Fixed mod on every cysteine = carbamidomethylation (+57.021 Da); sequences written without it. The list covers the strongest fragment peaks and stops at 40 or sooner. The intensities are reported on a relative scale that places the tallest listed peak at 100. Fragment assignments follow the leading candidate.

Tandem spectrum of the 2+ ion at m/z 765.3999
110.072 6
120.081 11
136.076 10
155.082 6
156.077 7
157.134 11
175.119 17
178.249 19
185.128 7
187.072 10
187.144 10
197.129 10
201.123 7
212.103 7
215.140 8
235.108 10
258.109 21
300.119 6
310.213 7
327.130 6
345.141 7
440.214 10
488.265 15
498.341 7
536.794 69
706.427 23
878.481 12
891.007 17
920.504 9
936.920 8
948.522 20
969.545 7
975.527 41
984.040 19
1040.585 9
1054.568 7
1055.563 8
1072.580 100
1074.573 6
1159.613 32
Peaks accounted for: y10 1072.58 | y10++ 536.79 | y9 975.53 | y11 1159.61 | y6 706.43 | b3 258.11 | y1 175.12 | y9++ 488.27 | y8 878.48 | imm F 120.08 | int. AL-CO 157.13 | b2 187.07 | b5-H2O 440.21 | y10-NH3 1055.56 | int. LS 201.12 | int. AL 185.13 | y10-H2O 1054.57 | int. PG 155.08
Call: EGALSPPGDLASLFR
Probability correct: 0.99
PTMs: none; Molecular formula: C68H108N18O22; Intensity explained: 65%; Order taken from the database: E1-G2, G8-D9, L10-F14

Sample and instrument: The material is from Moorella thermoacetica ATCC 39073. Experimental condition: strain: ATCC 39073. Digestion protease: trypsin. The fragmentation method was HCD, and the measurements were made on Orbitrap Fusion Lumos.